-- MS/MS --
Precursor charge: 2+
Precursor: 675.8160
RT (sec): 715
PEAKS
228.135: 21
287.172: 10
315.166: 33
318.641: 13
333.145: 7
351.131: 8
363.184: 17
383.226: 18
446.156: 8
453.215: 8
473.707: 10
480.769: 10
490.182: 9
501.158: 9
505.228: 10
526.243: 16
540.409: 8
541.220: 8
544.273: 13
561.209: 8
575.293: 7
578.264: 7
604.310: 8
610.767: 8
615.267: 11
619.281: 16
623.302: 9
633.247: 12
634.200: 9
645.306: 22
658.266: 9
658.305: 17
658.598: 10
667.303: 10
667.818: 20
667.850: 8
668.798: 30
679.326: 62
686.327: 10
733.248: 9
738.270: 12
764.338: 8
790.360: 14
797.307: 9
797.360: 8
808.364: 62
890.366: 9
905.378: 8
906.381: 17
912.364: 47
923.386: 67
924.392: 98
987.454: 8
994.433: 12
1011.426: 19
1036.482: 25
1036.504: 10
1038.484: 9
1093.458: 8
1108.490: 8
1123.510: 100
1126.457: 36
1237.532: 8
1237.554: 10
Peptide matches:
- INSLDESTQESK - firm
Modified residues: none
Chemical formula: C54H91N15O25
Monoisotopic mass: 1349.6311 Da
Precursor mass error: -10.1 ppm
Share of listed intensity explained: 40%
Backbone bonds with an ion: 7 of 11
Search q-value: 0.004
Protein match: BRO1 domain-containing protein BROX (BROX, Q5VW32)
Species: Homo sapiens
Precursor neutral mass: 1349.617 Da
Residues whose order the peaks leave open: S7-Q9, E10-K12
Peak annotations: b2 228.135; a3 287.172; b3 315.166; y3 363.184; y11-NH3++ 610.767; y11++ 619.281; precursor-NH3++ 667.303; y6 679.326; y7-H2O 790.360; y7 808.364; y8-H2O 905.378; y8 923.386; y9 1036.482; y10 1123.510; y11 1237.554

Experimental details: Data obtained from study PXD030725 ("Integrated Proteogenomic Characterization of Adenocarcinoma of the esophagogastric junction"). Sample: Homo sapiens. Proteomic and phosphoproteomic profiling of esophagogastric junction adenocarcinoma tumors and paired normal adjacent tissues from patients. The design supports tumor versus normal adjacent tissue comparisons and comparison of proteomic subtypes among tumors. Recorded for this sample: material: esophagogastric junction tissue. The proteins had been digested by trypsin. Acquisition instrument: autoflex.